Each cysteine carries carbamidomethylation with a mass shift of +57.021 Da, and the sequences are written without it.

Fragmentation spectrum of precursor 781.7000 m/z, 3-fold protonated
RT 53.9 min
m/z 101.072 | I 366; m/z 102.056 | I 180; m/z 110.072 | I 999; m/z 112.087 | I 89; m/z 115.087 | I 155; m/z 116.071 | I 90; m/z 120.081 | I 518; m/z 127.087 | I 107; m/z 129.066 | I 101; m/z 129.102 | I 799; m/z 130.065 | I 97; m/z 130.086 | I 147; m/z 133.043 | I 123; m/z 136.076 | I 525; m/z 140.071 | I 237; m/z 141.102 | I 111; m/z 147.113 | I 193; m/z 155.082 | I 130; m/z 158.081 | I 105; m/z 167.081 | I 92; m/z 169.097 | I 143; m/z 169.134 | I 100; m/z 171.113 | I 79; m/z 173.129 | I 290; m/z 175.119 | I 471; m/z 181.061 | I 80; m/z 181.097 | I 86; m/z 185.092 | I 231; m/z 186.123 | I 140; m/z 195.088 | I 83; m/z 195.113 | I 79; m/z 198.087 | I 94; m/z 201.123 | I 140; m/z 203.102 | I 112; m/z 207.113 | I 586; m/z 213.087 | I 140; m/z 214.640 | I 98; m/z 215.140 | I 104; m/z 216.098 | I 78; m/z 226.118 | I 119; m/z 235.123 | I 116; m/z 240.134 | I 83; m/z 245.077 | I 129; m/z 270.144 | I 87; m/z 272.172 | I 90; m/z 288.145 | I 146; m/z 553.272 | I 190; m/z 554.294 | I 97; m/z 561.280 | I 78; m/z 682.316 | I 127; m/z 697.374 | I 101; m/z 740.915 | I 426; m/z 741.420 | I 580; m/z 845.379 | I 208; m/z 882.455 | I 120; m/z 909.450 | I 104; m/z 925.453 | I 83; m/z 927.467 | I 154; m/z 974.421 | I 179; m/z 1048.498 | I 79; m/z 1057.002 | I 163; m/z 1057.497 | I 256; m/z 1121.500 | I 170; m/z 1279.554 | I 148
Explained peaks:
y1 +R: 175.12
y4 +YSQ: 553.27
y5 +E: 682.32
y6 +Y: 845.38
y7 +E: 974.42
y8 +F: 1121.50
y10 +GT: 1279.55
y17++: 1057.00
b8: 927.47
b10++ +HG: 561.28
y17-NH3++: 1048.50
b2-H2O: 213.09
b8-H2O: 909.45
a1: 102.06
a2: 203.10
int PPRFAQ: 697.37
imm(Q): 101.07
imm(H): 110.07
imm(R-NH3): 112.09
imm(F): 120.08
imm(Y): 136.08
y17++ iso1: 1057.50
Sequences that fit:
* ETPPRFAQHGTFEYEYSQR	99%
Modifications: none; Calculated monoisotopic mass: 2342.0716 Da; Precursor mass error: +2.8 ppm; Matched intensity: 43%; Taxon: Homo sapiens; Measured neutral mass: 2342.078 Da

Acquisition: Organism: Homo sapiens. Sample conditions: material: peripheral blood mononuclear cells; treatment: untreated control; extract: nuclear proteins; method: Q Exactive LC-MS/MS. Enzymatic digestion was performed using trypsin. Fragmentation technique: HCD.